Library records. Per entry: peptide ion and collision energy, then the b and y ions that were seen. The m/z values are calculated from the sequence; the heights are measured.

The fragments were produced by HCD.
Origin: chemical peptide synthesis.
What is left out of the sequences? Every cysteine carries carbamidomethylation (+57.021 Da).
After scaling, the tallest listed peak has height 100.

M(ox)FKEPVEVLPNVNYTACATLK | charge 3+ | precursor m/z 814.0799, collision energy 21
1351.667[15] "y(12)"
1254.615[3] "y(11)"
1140.572[4] "y(10)"
1089.565[44] "b(9)"
1041.503[15] "y(9)"
1009.517[6] "y(18)^2"
976.481[13] "b(8)"
927.460[8] "y(8)"
877.412[3] "b(7)"
838.921[6] "b(14)^2"
764.397[12] "y(7)"
757.390[4] "b(13)^2"
732.879[11] "y(13)^2"
700.368[12] "b(12)^2"
676.337[100] "y(12)^2"
663.349[4] "y(6)"
650.834[7] "b(11)^2"
592.312[3] "y(5)"
545.286[21] "b(9)^2"
488.744[11] "b(8)^2"
439.210[2] "b(7)^2"
212.107[6] "b(3)^2"
147.113[3] "y(1)"

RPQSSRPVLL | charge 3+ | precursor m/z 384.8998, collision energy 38
908.506[11] "b(8)"
809.438[11] "b(7)"
556.284[25] "b(5)"
469.252[7] "b(4)"
454.757[37] "b(8)^2"
405.222[44] "b(7)^2"
382.220[7] "b(3)"
356.696[68] "b(6)^2"
254.161[48] "b(2)"
245.186[11] "y(2)"
132.102[100] "y(1)"

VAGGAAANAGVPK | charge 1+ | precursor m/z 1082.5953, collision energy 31
983.527[6] "y(12)"
912.490[19] "y(11)"
855.468[6] "y(10)"
839.437[100] "b(11)"
798.447[5] "y(9)"
740.369[100] "b(10)"
727.410[15] "y(8)"
683.347[66] "b(9)"
656.373[27] "y(7)"
612.310[37] "b(8)"
585.336[41] "y(6)"
498.267[54] "b(7)"
471.293[47] "y(5)"
427.230[60] "b(6)"
400.255[37] "y(4)"
356.193[27] "b(5)"
343.234[9] "y(3)"
285.156[6] "b(4)"
244.166[96] "y(2)"
228.134[4] "b(3)"
171.113[3] "b(2)"
147.113[4] "y(1)"

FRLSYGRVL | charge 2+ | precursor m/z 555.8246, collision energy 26
807.472[100] "y(7)"
724.378[5] "b(6)"
694.388[32] "y(6)"
607.356[16] "y(5)"
490.277[42] "b(8)^2"
482.290[12] "y(8)^2"
444.293[13] "y(4)"
440.743[100] "b(7)^2"
417.261[7] "b(3)"
304.177[36] "b(2)"
231.170[16] "y(2)"
132.102[17] "y(1)"

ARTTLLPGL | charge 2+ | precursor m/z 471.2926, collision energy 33
810.483[11] "b(8)"
656.409[100] "b(6)"
613.392[1] "y(6)"
543.325[40] "b(5)"
430.241[3] "b(4)"
399.260[2] "y(4)"
329.193[1] "b(3)"
286.176[89] "y(3)"
228.146[2] "b(2)"
189.123[4] "y(2)"
132.102[7] "y(1)"

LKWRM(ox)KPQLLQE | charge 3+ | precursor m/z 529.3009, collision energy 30
1084.608[1] "b(8)"
859.497[2] "b(6)"
736.906[2] "y(11)^2"
731.402[1] "b(5)"
727.398[1] "y(6)"
719.921[42] "b(11)^2"
672.858[6] "y(10)^2"
655.892[100] "b(10)^2"
599.350[57] "b(9)^2"
584.367[1] "b(4)"
542.808[13] "b(8)^2"
502.287[5] "y(4)"
430.252[3] "b(6)^2"
428.266[47] "b(3)"
389.203[1] "y(3)"
366.205[1] "b(5)^2"
292.687[1] "b(4)^2"
276.119[8] "y(2)"
242.186[9] "b(2)"
148.060[54] "y(1)"

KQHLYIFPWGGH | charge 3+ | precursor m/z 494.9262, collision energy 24
976.468[1] "y(8)"
930.520[12] "b(7)"
813.404[7] "y(7)"
783.451[21] "b(6)"
700.320[22] "y(6)"
677.838[1] "y(11)^2"
670.367[15] "b(5)"
664.351[1] "b(11)^2"
613.809[1] "y(10)^2"
553.252[100] "y(5)"
514.290[4] "b(8)^2"
507.304[6] "b(4)"
465.763[66] "b(7)^2"
456.199[13] "y(4)"
407.206[1] "y(7)^2"
394.220[5] "b(3)"
392.229[36] "b(6)^2"
350.664[24] "y(6)^2"
335.687[18] "b(5)^2"
277.130[50] "y(5)^2"
270.120[10] "y(3)"
254.156[2] "b(4)^2"
213.098[2] "y(2)"
156.077[8] "y(1)"